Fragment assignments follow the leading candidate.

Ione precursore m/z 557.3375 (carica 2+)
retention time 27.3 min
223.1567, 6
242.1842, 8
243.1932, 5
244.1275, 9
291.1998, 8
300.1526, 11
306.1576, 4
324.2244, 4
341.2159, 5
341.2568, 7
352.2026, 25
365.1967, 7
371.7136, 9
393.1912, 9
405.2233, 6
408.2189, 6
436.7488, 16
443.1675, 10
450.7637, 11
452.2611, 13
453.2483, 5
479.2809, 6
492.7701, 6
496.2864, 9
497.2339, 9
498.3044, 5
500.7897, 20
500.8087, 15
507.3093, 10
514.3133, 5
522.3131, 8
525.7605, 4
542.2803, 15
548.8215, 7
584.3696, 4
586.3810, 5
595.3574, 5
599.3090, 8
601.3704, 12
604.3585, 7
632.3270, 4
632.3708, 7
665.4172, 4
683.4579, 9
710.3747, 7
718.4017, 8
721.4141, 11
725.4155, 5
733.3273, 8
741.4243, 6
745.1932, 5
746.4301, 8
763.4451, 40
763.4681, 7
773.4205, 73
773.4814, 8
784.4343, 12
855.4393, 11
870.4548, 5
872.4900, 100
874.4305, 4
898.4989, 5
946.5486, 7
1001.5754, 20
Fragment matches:
mz,ion
601.37,y5+
773.42,y7+ +GD
872.49,y8+ +V
436.75,y8++
341.26,b3+ +LKV
548.82,prec-NH3++
Top candidate: LKVGDVVEVR (very likely)
Mods: none
Formula: C49H88N14O15
Calculated monoisotopic mass: 1112.6554 Da
Precursor mass error: +4.6 ppm
Share of listed intensity explained: 30%
From protein: Small ribosomal subunit protein uS4 (rpsD, Q57DS5)
Species: Brucella abortus

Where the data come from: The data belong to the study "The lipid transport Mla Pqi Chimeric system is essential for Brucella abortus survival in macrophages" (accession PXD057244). Taxonomy: Brucella abortus. Sample details: material: cell lysate; extract: Strep-tag affinity pull-down of MpcA (MagStrep XT beads). Protease for the digest: trypsin. Recorded on timsTOF Pro.